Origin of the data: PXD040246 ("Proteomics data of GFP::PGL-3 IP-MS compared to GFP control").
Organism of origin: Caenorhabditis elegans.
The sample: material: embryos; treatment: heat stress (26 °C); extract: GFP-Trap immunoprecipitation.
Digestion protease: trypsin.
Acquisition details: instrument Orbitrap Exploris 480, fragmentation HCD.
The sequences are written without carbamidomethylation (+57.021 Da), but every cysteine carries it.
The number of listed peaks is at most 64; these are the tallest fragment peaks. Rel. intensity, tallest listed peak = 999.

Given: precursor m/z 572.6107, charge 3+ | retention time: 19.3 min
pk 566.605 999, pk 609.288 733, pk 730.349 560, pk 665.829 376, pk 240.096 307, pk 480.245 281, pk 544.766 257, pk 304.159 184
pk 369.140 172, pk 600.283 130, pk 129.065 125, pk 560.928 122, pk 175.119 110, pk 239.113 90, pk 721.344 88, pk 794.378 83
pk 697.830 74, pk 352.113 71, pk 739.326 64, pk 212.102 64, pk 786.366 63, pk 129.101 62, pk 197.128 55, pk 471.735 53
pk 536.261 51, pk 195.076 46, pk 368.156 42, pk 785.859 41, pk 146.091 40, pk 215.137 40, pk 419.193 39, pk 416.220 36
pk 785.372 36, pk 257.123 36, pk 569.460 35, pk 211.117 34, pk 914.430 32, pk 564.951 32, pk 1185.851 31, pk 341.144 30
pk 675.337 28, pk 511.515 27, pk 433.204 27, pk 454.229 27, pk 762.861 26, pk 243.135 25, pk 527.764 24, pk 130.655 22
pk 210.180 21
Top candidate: QQEIEEQRLEEER
Probability: 0.99
Mods: none; Elemental formula: C69H114N22O29; Calculated monoisotopic mass: 1714.8122 Da; Precursor mass error: -1.1 ppm; Bonds covered: 10 of 12; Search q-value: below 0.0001; Observed mass: 1714.810 Da
Fragment assignments:
175.12	y1+
215.14	int(EI-CO)
239.11	b2-H2O+
240.10	b2-NH3+
243.14	int(EI)
257.12	b2+
304.16	y2+
368.16	b3-H2O+
369.14	b3-NH3+
416.22	y6++
433.20	y3+
471.74	y7-NH3++
480.25	y7++
544.77	y8++
566.61	p-H2O+++
600.28	y9-H2O++
609.29	y9++
665.83	y10++
697.83	b11-H2O++
721.34	y11-H2O++
730.35	y11++
739.33	b6-H2O+
785.37	y12-H2O++
785.86	y12-NH3++
786.37	y12-NH3++ 13C
794.38	y12++